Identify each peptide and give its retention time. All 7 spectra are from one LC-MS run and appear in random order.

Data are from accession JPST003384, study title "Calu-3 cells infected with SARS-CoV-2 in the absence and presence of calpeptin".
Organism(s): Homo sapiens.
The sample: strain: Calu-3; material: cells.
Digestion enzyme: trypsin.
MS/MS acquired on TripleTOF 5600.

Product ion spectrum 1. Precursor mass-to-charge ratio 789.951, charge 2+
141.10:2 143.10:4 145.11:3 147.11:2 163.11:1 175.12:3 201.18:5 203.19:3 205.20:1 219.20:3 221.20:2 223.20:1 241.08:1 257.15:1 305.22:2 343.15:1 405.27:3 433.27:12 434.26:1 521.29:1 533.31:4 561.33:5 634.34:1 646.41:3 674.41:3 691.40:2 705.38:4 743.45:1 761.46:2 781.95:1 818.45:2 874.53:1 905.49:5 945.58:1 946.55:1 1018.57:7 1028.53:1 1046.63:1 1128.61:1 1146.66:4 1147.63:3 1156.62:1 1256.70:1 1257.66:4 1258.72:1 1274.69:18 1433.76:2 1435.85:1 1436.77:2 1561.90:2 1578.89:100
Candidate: [+304.2054]-QQISLATQMVR (99%)
Identified fragments:
ion	m/z
y1	175.12
y5	634.34
y6	705.38
y7	818.45
y8	905.49
y9	1018.57
b1	433.27
b2	561.33
b3	674.41
b4	761.46
b5	874.53
b6	945.58
b7	1046.63
y10-H2O	1128.61
b4-H2O	743.45
a1	405.27
a3	646.41
prec	1578.89
cleaved tag	305.22
Eluted at 44.0 min

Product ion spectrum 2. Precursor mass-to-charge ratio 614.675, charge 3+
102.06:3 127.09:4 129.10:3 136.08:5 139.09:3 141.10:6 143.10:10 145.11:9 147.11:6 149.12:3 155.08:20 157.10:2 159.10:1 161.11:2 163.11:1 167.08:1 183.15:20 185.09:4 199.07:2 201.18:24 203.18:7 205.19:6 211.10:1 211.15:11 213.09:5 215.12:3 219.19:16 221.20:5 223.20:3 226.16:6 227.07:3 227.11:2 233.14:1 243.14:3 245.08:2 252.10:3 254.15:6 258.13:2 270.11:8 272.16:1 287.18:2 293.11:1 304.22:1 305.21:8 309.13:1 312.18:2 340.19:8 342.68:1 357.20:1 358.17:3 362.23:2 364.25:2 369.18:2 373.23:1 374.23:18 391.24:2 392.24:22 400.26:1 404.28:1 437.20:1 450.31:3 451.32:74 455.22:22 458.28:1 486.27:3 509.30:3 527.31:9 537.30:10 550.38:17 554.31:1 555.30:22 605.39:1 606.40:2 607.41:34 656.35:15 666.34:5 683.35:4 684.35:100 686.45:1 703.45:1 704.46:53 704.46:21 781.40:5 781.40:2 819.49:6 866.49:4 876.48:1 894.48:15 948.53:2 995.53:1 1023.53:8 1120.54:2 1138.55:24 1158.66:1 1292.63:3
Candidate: [+304.2054]-SYEPLEDPGVK[+304.2054] (99%)
Identified fragments:
ion	m/z
y1	451.32
y2	550.38
y3	607.41
y4	704.46
y5	819.49
y6	948.53
y8	1158.66
b1	392.24
b2	555.30
b3	684.35
b4	781.40
b5	894.48
b6	1023.53
b7	1138.55
b9	1292.63
y4-H2O	686.45
b2-H2O	537.30
b3-H2O	666.34
b5-H2O	876.48
b7-H2O	1120.54
a1	364.25
a2	527.31
a3	656.35
a5	866.49
a6	995.53
int PG	155.08
int GV	157.10
int PL	211.15
int DP	213.09
int YE	293.11
immonium Y	136.08
cleaved tag	305.21
Eluted at 40.0 min

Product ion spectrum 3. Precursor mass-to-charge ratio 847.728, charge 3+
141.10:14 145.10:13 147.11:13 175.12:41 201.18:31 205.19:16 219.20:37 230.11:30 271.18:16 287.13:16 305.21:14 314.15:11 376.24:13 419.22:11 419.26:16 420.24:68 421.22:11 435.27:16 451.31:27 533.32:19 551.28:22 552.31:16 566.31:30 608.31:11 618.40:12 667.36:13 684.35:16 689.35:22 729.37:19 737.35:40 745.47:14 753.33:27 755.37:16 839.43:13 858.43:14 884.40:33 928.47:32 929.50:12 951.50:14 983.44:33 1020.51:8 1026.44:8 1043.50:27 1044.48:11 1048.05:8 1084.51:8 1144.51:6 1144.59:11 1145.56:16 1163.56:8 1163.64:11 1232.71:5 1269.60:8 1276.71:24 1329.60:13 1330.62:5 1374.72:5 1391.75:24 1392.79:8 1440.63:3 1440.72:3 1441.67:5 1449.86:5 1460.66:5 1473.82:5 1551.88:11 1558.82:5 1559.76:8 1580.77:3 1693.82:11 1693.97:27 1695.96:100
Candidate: [+304.2054]-DMGEM[+15.9949]VTQGQTDAQYMFLR (99%)
Identified fragments:
ion	m/z
y1	175.12
y3	435.27
y4	566.31
y5	729.37
y7	928.47
y8	1043.50
b1	420.24
b2	551.28
b3	608.31
b4	737.35
b5	884.40
b6	983.44
b7	1084.51
b9	1269.60
y2-NH3	271.18
y12-NH3	1440.63
b7-CH4SO	1020.51
Eluted at 52.0 min

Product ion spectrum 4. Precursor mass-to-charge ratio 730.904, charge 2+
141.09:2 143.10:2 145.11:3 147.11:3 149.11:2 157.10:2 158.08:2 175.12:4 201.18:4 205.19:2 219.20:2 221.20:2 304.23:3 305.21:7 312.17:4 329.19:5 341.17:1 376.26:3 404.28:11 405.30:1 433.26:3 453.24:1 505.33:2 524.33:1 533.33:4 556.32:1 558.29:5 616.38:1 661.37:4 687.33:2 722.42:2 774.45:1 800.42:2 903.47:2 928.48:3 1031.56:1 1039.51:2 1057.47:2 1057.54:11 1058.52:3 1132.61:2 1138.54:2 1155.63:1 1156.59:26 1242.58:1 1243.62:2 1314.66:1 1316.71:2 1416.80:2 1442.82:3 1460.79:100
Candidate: [+304.2054]-VEQIEAGTPGR (99%)
Identified fragments:
ion	m/z
y1	175.12
y3	329.19
y6	558.29
y7	687.33
y8	800.42
y9	928.48
y10	1057.54
b1	404.28
b2	533.33
b3	661.37
b4	774.45
b7	1031.56
b8	1132.61
y3-NH3	312.17
y10-H2O	1039.51
a2	505.33
prec	1460.79
Eluted at 36.3 min

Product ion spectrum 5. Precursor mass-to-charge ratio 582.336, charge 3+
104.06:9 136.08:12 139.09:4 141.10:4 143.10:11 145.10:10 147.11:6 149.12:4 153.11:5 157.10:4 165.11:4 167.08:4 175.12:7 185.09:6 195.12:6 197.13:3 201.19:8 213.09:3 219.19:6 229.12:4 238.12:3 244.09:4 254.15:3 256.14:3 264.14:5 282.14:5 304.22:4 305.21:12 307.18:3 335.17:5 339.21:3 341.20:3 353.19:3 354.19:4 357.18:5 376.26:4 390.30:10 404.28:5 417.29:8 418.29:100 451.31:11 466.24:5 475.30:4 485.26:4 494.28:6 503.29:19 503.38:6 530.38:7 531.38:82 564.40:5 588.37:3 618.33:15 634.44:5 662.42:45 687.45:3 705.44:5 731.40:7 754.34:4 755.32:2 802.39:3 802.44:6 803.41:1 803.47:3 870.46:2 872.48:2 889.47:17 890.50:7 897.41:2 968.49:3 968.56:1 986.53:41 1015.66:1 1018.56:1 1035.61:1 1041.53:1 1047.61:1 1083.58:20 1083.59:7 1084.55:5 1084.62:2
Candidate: [+304.2054]-IIMPPSALDQLSR (99%)
Identified fragments:
ion	m/z
y4	503.29
y5	618.33
y6	731.40
y7	802.44
y8	889.47
y9	986.53
y10	1083.58
b1	418.29
b2	531.38
b3	662.42
a1	390.30
int PS-CO	157.10
int PS-H2O	167.08
int PS	185.09
int DQ	244.09
cleaved tag	305.21
Eluted at 54.4 min

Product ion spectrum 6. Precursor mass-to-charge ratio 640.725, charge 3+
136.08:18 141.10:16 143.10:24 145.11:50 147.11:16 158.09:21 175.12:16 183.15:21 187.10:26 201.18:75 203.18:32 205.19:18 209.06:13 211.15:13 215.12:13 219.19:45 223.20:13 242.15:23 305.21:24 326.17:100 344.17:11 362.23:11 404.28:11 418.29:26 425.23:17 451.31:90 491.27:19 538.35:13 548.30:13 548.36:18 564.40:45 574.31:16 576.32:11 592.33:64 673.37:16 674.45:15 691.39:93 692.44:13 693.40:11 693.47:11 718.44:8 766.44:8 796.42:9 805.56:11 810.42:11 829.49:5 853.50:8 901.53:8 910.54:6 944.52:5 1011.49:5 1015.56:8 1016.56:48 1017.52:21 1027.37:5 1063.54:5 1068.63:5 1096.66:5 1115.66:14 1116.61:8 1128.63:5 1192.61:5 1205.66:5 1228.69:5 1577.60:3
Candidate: [+304.2054]-GETVPLDVLQIK[+304.2054] (99%)
Identified fragments:
ion	m/z
y1	451.31
y2	564.40
y4	805.56
b1	362.23
b2	491.27
b3	592.33
b4	691.39
b6	901.53
b7	1016.56
b9	1228.69
y3-H2O	674.45
b3-H2O	574.31
b4-H2O	673.37
cleaved tag	305.21
Eluted at 54.2 min

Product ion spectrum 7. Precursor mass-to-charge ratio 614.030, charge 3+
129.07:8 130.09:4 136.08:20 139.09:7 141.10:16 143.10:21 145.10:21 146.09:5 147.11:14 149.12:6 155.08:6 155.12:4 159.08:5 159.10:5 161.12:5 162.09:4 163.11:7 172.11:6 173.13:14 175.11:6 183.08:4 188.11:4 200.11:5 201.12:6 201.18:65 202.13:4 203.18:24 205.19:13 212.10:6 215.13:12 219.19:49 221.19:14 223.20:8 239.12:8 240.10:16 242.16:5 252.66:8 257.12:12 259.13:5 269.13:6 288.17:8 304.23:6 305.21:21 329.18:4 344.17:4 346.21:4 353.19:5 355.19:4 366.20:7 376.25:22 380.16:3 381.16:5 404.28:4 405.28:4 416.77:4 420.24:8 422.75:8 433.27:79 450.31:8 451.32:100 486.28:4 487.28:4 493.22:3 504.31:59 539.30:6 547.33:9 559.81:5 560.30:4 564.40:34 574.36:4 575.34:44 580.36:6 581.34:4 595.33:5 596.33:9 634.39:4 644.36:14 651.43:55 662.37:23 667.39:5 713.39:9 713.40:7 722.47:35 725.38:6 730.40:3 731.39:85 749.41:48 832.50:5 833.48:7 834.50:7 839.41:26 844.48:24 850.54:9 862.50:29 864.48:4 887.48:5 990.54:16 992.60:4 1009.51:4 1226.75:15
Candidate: [+304.2054]-QAASSLQQASLK[+304.2054] (99%)
Identified fragments:
ion	m/z
y1	451.32
y2	564.40
y3	651.43
y4	722.47
y5	850.54
b1	433.27
b2	504.31
b3	575.34
b4	662.37
b5	749.41
b6	862.50
b7	990.54
y5-H2O++	416.77
y8-NH3++	581.34
b2-NH3	487.28
b4-H2O	644.36
b5-H2O	731.39
b6-H2O	844.48
a1	405.28
int AS	159.08
int SL-CO	173.13
int SL	201.12
int QQ	257.12
int SLQ	329.18
Eluted at 36.6 min